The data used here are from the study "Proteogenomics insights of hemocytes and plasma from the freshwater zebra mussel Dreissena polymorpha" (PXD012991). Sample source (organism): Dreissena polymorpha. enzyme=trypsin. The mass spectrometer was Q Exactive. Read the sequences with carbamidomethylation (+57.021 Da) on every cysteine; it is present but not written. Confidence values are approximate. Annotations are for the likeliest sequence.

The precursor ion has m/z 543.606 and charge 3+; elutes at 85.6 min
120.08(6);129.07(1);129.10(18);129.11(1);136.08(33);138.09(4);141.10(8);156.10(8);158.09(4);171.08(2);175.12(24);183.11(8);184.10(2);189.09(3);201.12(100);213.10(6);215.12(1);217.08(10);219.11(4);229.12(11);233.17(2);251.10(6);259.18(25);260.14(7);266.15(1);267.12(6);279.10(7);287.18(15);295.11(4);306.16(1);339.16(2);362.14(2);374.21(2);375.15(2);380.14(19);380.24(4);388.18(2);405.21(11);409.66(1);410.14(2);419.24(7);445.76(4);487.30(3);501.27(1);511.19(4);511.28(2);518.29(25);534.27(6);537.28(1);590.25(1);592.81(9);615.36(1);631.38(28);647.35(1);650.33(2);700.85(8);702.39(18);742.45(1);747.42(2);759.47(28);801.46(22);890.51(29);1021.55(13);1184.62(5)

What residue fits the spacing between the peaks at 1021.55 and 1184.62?
The interval measures 163.07 and matches tyrosine (Y), residue mass 163.06.

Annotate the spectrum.
imm R (129.11), imm Y (136.08), y1-17 (158.09), y1 (175.12), internal TD-28 (189.09), a2 (201.12), internal TD (217.08), b2 (229.12), internal DY-28 (251.10), internal MK (260.14), internal YM-28 (267.12), internal DY (279.10), internal YM (295.11), internal TDY-18 (362.14), internal TDY (380.14), y6(2+) (380.24), y3-17 (388.18), y3 (405.21), internal DYM (410.14), y7(2+) (445.76), y4-17 (501.27), internal TDYM (511.19), y8(2+) (511.28), y4 (518.29), y9(2+) (592.81), y5 (631.38), y10(2+) (650.33), y11(2+) (700.85), y6-17 (742.45), y6 (759.47), y7 (890.51), y8 (1021.55), y9 (1184.62)

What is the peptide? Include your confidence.
DLTDYMMKILTER, 99%

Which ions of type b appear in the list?
b2.

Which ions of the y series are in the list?
y1, y3, y4, y5, y6, y7, y8, y9, y10 and y11.